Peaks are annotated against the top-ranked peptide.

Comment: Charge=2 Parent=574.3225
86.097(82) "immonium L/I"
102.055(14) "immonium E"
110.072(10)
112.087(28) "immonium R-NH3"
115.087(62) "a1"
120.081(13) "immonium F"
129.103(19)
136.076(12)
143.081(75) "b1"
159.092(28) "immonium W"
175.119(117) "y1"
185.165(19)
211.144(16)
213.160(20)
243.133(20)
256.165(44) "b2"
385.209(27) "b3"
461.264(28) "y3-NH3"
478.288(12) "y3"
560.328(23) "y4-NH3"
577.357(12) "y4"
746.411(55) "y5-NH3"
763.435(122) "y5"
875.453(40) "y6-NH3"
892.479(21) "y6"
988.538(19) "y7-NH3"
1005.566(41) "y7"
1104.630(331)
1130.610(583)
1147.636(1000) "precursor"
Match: (+43.01)-VLEWVFRR
Chance of being right: 0.90
Modified residues: carbamylation on the N-terminus; Elemental formula: C54H82N16O12; Mass error: +0.6 ppm; Intensity explained: 64%; Bond coverage: 6 of 7; Source protein: phosphoenolpyruvate carboxykinase (GTP) (NEMVEDRAFT_v1g166166, A7S416); Protein positions: 528-535; Order not shown by the fragments: F6-R7

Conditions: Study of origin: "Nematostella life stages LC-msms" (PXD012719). The sample was obtained from Nematostella vectensis. Protease used: trypsin. Measured on Q Exactive. Fragments with a clear isotope pattern were recalculated as singly charged ions.